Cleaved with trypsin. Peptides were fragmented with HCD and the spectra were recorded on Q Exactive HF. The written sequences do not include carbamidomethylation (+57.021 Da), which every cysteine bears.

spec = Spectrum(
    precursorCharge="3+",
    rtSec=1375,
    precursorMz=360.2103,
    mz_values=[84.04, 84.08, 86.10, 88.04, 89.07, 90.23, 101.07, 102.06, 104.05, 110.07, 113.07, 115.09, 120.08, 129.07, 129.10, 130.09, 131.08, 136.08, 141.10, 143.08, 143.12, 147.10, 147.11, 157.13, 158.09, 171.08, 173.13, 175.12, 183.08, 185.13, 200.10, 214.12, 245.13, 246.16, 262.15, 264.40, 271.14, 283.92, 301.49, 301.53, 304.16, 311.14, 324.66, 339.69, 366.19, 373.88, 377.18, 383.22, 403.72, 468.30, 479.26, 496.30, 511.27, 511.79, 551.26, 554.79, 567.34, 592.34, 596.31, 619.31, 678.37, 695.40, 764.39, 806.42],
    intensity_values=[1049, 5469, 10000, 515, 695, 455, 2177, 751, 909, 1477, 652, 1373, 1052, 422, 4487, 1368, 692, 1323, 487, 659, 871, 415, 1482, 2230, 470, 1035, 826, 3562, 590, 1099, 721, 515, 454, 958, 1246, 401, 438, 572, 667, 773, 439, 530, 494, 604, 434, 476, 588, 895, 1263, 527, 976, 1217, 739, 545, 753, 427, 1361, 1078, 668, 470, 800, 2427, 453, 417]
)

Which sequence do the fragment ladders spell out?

Precursor m/z 360.2103 at 3+ works out to 1077.609 Da neutral mass.

The y ions, taken from the C-terminus, build up from water plus a proton (19.018):
y1 175.12: +156.10 = R
y2 246.16: +71.04 = A
y3 383.22: +137.06 = H
y4 496.30: +113.08 = L/I
y5 567.34: +71.04 = A
y6 695.40: +128.06 = Q
MH+ exceeds the last y ion by 383.22, corresponding to a gap (residues unknown)

These singly charged ions give only part of the sequence: [383.22]QALHAR. I and L are not distinguished.

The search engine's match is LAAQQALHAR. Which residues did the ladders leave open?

Gap 383.22 -> LAAQ (383.217)
Calculated mass 1077.604 Da; observed 1077.609 Da.

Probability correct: 99%
Identified fragments: imm(Q-NH3) 84.04, imm(L/I) 86.10, imm(Q) 101.07, imm(H) 110.07, a(2) 157.13, y(1)-NH3 158.09, y(1) 175.12, b(2) 185.13, y(2) 246.16, y(6)-NH3++ 339.69, y(3)-NH3 366.19, y(3) 383.22, y(7)-NH3++ 403.72, y(4) 496.30, y(5) 567.34, y(6)-NH3 678.37, y(6) 695.40, y(7)-NH3 806.42